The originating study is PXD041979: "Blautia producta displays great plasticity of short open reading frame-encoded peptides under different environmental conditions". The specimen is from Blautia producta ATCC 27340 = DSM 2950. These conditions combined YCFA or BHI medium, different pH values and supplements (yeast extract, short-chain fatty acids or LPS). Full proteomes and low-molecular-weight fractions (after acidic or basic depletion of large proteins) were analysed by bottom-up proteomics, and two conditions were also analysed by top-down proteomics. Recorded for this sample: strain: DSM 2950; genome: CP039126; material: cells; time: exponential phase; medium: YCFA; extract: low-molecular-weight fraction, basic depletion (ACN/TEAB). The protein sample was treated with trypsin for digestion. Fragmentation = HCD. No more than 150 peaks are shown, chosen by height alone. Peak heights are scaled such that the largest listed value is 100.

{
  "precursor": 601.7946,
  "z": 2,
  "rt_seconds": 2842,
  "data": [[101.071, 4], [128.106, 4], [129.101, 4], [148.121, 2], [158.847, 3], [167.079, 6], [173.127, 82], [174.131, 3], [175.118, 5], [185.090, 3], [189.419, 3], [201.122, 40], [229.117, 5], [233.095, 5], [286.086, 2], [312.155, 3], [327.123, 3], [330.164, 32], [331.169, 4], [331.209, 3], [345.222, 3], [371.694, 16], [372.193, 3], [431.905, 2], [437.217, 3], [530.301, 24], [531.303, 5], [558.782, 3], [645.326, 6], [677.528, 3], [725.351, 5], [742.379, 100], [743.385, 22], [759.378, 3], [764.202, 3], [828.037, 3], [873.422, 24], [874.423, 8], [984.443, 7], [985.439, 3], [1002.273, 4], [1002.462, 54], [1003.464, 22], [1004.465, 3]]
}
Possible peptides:
- TVEMPDNAAVR (99%)
PTMs: none
Calculated monoisotopic mass: 1201.5761 Da
Precursor error: -1.2 ppm
Share of listed intensity explained: 88%
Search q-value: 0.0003
Protein match: Large ribosomal subunit protein uL30 (rpmD, A0ABX6JFH4)
Protein positions: 35-45
Explained peaks:
a2	173.127
a2 isotope	174.131
y1	175.118
b2	201.122
internal VE	229.117
b3-H2O	312.155
b3	330.164
b3 isotope	331.169
y3	345.222
y7^2+	371.694
y7^2+ isotope	372.193
y8^2+	437.217
y5	530.301
y5 isotope	531.303
y6	645.326
y7-NH3	725.351
y7	742.379
y7 isotope	743.385
y8	873.422
y8 isotope	874.423
y9-H2O	984.443
y9-H2O isotope	985.439
y9	1002.462
y9 isotope	1003.464
y9 2nd isotope	1004.465